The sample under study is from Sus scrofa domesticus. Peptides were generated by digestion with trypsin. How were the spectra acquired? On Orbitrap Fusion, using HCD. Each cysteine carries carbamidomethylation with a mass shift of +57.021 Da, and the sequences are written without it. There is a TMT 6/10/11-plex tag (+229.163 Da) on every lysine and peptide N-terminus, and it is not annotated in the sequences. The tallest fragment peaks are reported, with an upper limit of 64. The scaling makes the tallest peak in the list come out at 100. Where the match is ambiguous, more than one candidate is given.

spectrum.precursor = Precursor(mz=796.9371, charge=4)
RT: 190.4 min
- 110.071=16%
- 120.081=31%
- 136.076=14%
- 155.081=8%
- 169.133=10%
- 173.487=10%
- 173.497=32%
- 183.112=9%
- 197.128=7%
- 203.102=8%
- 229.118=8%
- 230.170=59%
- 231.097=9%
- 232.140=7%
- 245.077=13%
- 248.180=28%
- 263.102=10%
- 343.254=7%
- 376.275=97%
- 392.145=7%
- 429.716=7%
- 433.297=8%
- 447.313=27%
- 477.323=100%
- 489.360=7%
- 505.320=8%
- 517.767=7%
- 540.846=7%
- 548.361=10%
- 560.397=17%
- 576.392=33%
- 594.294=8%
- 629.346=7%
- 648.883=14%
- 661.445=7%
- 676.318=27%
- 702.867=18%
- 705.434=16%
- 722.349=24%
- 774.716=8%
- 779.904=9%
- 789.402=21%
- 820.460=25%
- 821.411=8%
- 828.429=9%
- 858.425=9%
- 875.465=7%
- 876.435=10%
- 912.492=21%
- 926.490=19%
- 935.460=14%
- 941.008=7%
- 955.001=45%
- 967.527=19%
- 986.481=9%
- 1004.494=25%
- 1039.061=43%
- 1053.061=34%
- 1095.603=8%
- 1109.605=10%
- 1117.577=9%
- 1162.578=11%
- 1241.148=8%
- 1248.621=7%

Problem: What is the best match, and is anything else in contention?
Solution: GFCQVNVVDRPGPPVGPVIFDEVTK, 99%

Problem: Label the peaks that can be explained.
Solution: 376.275: y1, 477.323: y2, 576.392: y3, 705.434: y4, 820.460: y5, 967.527: y6, 594.294: b3, 722.349: b4, 821.411: b5, 935.460: b6, 1248.621: b9, 702.867: b10^2, 779.904: b12^2, 828.429: b13^2, 926.490: b15^2, 955.001: b16^2, 1053.061: b18^2, 1109.605: b19^2, 155.081: int(PG), 169.133: int(PV-CO), 197.128: int(PV), 229.118: int(EV), 245.077: int(DE), 263.102: int(FD), 392.145: int(FDE), 120.081: imm(F), 230.170: cleaved tag

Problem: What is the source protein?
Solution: Titin (A0A480SN35), residues 11677 to 11701; the same sequence is also encoded elsewhere (other genes: 19).